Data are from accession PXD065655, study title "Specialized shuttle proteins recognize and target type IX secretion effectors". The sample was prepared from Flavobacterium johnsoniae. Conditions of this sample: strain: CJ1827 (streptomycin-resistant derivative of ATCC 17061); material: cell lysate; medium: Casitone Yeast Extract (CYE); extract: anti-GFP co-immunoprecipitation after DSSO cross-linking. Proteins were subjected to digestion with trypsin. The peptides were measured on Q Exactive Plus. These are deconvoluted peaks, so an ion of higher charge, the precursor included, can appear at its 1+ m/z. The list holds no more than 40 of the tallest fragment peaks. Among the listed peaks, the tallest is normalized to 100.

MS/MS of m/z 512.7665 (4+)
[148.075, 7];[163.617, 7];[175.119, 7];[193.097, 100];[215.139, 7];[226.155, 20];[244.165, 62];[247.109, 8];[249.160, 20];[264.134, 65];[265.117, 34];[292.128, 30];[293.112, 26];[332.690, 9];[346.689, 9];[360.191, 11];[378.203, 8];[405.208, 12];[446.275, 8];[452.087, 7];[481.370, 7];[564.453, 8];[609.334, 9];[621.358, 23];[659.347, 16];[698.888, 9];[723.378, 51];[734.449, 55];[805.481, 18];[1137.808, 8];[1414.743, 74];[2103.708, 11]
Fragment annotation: 175.119 (y1), 446.275 (y4), 609.334 (y5), 723.378 (y6), 659.347 (y11^2), 1414.743 (y12), 249.160 (a2), 378.203 (a3)
Best match: IYELDPKSEHLNYLGTR
Confidence: good, 90%
Not ruled out: none close
Modified residues: none
Formula: C92H142N24O29
Error: -0.3 ppm
Matched intensity: 26%
Backbone bonds with an ion: 6 of 16
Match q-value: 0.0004
From protein: Tetratricopeptide repeat protein (SAMN05444388_109159, A0A1M5S7X6)